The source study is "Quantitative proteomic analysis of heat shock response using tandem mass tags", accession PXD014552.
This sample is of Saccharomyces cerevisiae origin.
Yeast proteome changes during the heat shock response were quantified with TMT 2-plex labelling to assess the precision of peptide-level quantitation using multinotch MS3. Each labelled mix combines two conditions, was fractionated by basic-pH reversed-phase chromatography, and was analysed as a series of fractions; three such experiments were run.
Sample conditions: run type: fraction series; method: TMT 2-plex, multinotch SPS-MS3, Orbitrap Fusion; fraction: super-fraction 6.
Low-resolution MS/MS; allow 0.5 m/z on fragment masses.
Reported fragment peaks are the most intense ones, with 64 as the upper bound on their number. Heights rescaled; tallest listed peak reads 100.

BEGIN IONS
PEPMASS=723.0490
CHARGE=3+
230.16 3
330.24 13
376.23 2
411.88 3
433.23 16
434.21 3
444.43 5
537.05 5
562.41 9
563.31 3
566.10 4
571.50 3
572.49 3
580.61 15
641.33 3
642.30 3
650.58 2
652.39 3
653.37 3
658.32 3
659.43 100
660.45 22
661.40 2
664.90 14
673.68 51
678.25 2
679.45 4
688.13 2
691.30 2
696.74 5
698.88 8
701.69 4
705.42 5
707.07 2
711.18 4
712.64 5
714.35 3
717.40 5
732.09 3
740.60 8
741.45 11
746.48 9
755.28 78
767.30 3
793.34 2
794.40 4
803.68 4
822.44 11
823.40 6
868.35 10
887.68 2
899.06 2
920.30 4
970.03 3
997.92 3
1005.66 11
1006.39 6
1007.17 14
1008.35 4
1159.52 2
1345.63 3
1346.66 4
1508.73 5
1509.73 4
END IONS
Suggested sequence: [+229.1629]-VC[+57.0215]RLEANSWYPEGK[+229.1629] (prob. 99%)
Calculated monoisotopic mass: 2166.1298 Da | Mass error: -2.1 ppm | Explained intensity: 70% | Source protein: Phosphoribosylformylglycinamidine synthase (ADE6, P38972) | Residues the ladder does not order: V1-L4, A6-N7
Peak annotations:
y1: 376.23
y2: 433.23
y3: 562.41
y4: 659.43
y4 2+: 330.24
y5: 822.44
y5 2+: 411.88
y10 2+: 705.42
b5 2+: 444.43
b7 2+: 537.05
b8: 1159.52
b8 2+: 580.61
b9: 1345.63
b9 2+: 673.68
b10: 1508.73
b10 2+: 755.28
b11 2+: 803.68
b12 2+: 868.35
b4-NH3: 741.45
b11-H2O 2+: 794.40
y2 13C: 434.21
y3 13C: 563.31
y4 13C: 660.45
y5 13C: 823.40
b10 13C: 1509.73